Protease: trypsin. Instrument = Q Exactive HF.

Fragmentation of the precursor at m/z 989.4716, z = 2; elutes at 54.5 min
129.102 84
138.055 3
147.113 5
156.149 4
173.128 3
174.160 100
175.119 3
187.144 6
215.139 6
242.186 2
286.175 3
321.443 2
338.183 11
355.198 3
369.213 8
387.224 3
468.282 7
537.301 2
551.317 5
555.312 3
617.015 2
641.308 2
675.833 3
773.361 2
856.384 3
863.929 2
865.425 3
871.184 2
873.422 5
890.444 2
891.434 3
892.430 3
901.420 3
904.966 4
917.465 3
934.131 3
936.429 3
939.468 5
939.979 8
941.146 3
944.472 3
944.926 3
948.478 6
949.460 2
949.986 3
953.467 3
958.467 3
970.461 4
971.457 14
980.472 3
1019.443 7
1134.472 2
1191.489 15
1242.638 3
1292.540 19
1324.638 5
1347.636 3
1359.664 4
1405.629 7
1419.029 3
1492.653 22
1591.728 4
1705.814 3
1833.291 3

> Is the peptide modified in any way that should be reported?
Negative.

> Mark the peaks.
175.119: y1
187.144: a2
215.139: b2
286.175: b3
338.183: y2
369.213: b4-18
387.224: b4
468.282: b5-18
555.312: b6-18
856.384: y7
980.472: precursor-18^2+
1019.443: y8
1134.472: y9
1191.489: y10
1292.540: y11
1405.629: y12
1492.653: y13
1591.728: y14

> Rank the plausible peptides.
- TLATVSLTGDYQTSSDYR	very high

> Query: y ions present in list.
y1, y2, y7, y8, y9, y10, y11, y12, y13 and y14.

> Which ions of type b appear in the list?
b2, b3 and b4.

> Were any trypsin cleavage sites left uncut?
No.

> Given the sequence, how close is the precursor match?
We calculate m/z 989.4736, so the error is -2.1 ppm.